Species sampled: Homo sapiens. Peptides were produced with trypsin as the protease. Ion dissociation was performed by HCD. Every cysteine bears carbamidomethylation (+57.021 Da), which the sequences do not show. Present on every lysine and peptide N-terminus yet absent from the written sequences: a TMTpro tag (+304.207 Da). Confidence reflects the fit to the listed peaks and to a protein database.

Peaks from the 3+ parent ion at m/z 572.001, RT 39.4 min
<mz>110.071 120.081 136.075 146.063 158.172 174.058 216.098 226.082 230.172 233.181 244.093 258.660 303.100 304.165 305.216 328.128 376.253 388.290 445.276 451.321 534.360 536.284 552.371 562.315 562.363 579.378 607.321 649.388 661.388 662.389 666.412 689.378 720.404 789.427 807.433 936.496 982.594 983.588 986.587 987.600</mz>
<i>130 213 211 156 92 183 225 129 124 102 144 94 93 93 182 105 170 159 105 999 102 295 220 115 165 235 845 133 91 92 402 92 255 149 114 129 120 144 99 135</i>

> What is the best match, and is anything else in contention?
ACALSQINTK (99%)

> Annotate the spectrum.
- 451.321: y1
- 607.321: b3
- 666.412: y3
- 536.284: b2
- 720.404: b4
- 216.098: SQ internal
- 552.371: y2
- 305.216: tag ion
- 376.253: b1
- 789.427: b5-H2O
- 649.388: y3-NH3
- 807.433: b5
- 445.276: y5-H2O^2
- 534.360: y2-H2O

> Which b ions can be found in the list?
b1, b2, b3, b4 and b5.

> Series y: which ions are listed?
y1, y2 and y3.

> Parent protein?
Quinone oxidoreductase-like protein 1 (CRYZL1, O95825), residues 39 to 48.

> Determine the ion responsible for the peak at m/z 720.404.
m/z 720.404 is due to b4, that is, the first 4 residues (ACAL), charge 1+.